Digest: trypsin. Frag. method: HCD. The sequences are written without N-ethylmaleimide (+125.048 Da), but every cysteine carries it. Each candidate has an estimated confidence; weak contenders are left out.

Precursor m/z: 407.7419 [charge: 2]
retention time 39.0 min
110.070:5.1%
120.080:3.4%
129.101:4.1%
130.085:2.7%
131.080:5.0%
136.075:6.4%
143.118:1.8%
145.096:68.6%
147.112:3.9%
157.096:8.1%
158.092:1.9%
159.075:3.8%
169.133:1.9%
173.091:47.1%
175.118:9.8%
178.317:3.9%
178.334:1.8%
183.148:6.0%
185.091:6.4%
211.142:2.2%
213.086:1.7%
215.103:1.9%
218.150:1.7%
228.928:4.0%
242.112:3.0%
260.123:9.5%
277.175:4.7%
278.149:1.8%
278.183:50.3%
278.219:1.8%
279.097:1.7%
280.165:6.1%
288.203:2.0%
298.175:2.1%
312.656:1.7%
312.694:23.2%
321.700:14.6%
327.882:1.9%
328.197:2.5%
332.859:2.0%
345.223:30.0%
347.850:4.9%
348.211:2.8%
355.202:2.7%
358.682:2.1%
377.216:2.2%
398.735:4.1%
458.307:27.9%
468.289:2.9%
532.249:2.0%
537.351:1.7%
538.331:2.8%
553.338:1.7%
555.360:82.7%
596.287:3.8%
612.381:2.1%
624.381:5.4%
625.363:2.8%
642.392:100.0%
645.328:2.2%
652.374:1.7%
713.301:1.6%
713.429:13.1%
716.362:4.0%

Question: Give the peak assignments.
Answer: 175.118 y1 +R, 288.203 y2 +I, 458.307 y4 +AV, 555.360 y5 +P, 278.183 y5(2+), 642.392 y6 +S, 321.700 y6(2+), 713.429 y7 +A, 173.091 b2 +TA, 260.123 b3 +S, 158.092 y1-NH3, 538.331 y5-NH3, 624.381 y6-H2O, 625.363 y6-NH3, 312.694 y6-H2O(2+), 348.211 y7-H2O(2+), 242.112 b3-H2O, 145.096 a2, 398.735 precursor-H2O(2+), 131.080 internal AS-CO, 157.096 internal SP-CO, 159.075 internal AS, 185.091 internal SP

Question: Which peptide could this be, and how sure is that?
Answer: TASPAVIR (confidence 99%)

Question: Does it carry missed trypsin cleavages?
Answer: No, none.